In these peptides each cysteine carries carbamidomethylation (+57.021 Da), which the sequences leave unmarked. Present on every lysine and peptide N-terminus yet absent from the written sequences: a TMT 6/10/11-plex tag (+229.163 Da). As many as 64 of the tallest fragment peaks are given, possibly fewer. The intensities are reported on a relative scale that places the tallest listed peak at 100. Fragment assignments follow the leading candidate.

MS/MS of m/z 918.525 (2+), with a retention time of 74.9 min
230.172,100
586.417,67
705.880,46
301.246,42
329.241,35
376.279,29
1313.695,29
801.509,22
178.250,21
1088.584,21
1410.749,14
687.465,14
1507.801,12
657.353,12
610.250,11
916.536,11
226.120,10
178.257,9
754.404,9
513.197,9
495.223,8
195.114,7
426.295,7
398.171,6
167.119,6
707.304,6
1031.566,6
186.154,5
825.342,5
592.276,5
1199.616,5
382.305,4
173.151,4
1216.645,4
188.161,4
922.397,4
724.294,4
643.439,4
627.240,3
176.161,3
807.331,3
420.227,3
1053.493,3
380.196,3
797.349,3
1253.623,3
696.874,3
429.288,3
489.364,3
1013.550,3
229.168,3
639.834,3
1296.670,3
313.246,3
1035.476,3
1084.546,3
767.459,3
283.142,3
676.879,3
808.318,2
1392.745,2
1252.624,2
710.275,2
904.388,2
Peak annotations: 376.28 y1 +K; 489.36 y2 +L; 586.42 y3 +P; 687.47 y4 +T; 801.51 y5 +N; 916.54 y6 +D; 1031.57 y7 +D; 1088.58 y8 +G; 1216.65 y9 +Q; 1313.70 y10 +P; 657.35 y10²⁺; 1410.75 y11 +P; 705.88 y11²⁺; 1507.80 y12 +P; 754.40 y12²⁺; 329.24 b1 +V; 426.30 b2 +P; 1013.55 y7-H2O; 1199.62 y9-NH3; 1296.67 y10-NH3; 1392.75 y11-H2O; 696.87 y11-H2O²⁺; 301.25 a1; 167.12 internal PP-CO; 195.11 internal PP; 226.12 internal PQ; 283.14 internal PQG; 380.20 internal PPQG; 398.17 internal PQGD; 420.23 internal PPPQ; 495.22 internal PPQGD; 513.20 internal PQGDD; 592.28 internal PPPQGD; 610.25 internal PPQGDD; 627.24 internal PQGDDN; 230.17 whole tag
Ranked matches: {"VPPPQGDDNTPLK": "near certain"}
Modifications: only the fixed ones | Chemical formula: C76[13C]8H136N18[15N]2O25 | Theoretical neutral mass: 1835.0195 Da | Source protein: Elongation factor 4 (lepA, B8FUP2) | Residues: 184-196 | Neutral mass: 1835.035 Da

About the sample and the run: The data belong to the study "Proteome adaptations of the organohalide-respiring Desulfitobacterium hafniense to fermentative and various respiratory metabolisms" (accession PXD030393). Derived from Desulfitobacterium hafniense DCB-2. Recorded for this sample: strain: DCB-2; material: cells; extract: OFF-Gel peptide fraction; fraction: 01. The proteins were cleaved with trypsin. The peptide ions were fragmented by HCD; the mass spectrometer was Orbitrap Fusion Lumos.